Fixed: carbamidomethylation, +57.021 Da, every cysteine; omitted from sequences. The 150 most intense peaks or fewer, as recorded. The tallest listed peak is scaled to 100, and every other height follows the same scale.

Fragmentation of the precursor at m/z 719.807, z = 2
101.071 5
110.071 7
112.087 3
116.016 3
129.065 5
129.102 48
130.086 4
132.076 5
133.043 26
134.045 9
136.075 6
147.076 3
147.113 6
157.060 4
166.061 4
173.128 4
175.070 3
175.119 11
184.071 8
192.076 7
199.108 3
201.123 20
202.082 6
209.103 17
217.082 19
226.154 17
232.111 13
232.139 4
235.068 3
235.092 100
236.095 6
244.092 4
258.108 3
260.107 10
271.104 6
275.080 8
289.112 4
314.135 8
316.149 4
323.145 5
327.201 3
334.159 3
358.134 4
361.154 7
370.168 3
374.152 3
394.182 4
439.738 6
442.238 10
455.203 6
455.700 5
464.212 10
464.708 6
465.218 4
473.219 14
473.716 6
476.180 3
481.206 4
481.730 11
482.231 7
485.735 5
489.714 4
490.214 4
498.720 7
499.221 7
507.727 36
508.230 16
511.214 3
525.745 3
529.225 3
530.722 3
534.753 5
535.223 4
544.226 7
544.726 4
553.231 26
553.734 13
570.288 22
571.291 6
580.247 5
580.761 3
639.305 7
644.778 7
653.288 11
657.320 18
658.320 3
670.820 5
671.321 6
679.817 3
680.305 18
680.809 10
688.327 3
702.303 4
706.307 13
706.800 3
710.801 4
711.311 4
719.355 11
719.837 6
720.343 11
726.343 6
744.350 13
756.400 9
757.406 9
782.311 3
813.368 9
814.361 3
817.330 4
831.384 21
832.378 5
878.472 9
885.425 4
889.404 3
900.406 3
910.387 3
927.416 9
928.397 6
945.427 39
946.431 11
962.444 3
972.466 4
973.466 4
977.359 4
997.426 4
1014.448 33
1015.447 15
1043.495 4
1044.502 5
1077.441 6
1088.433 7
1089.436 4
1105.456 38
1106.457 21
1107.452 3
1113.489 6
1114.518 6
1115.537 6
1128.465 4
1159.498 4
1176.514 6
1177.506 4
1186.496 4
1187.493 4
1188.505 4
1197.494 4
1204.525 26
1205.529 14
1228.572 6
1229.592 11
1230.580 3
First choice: KPTDGASSSNCVTD
How sure: 0.99
Next best: none
Formula: C55H91N17O26S | Monoisotopic mass: 1437.6042 Da | Intensity explained: 54% | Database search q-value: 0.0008 | Protein: Nuclear autoantigenic sperm protein (NASP, P49321) | Position in protein: 698-711 | Observed mass: 1437.599 Da | Peptide ends: one end was not made by the enzyme
Annotation: 134.045 = y1, 235.092 = y2, 334.159 = y3, 226.154 = b2, 327.201 = b3, 570.288 = b6, 657.320 = b7, 744.350 = b8, 831.384 = b9, 945.427 = b10, 473.219 = b10(2+), 1105.456 = b11, 553.231 = b11(2+), 1204.525 = b12, 653.288 = b13(2+), 217.082 = y2-18, 316.149 = y3-18, 476.180 = y4-18, 639.305 = b7-18, 726.343 = b8-18, 813.368 = b9-18, 814.361 = b9-17, 927.416 = b10-18, 928.397 = b10-17, 464.212 = b10-18(2+), 1088.433 = b11-17, 544.226 = b11-18(2+), 1187.493 = b12-17, 644.778 = b13-17(2+), 710.801 = precursor-18(2+), 101.071 = int GA-28, 129.065 = int GA, 147.076 = int SS-28, 157.060 = int SS-18, 173.128 = int VT-28, 175.070 = int SS, 184.071 = int SN-18, 199.108 = int PT, 201.123 = int VT, 202.082 = int SN, 232.111 = int CV-28, 244.092 = int DGA, 260.107 = int CV, 271.104 = int SSN-18, 275.080 = int NC, 289.112 = int SSN, 314.135 = int PTD, 361.154 = int CVT, 374.152 = int NCV, 529.225 = int PTDGAS, 133.043 = C(cam) immonium, 236.095 = y2 M+1, 544.726 = b11-18(2+) M+1, 553.734 = b11(2+) M+1, 571.291 = b6 M+1, 658.320 = b7 M+1, 946.431 = b10 M+1, 1089.436 = b11-17 M+1, 1106.457 = b11 M+1, 1107.452 = b11 M+2, 1188.505 = b12-17 M+1, 1205.529 = b12 M+1

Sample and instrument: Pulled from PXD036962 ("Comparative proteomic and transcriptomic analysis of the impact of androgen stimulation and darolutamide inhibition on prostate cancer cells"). Derived from Homo sapiens. Sample conditions: strain: VCaP; material: prostate cancer cell line. Proteins were cut into peptides with trypsin. Spectra were recorded on Q Exactive Plus using HCD fragmentation.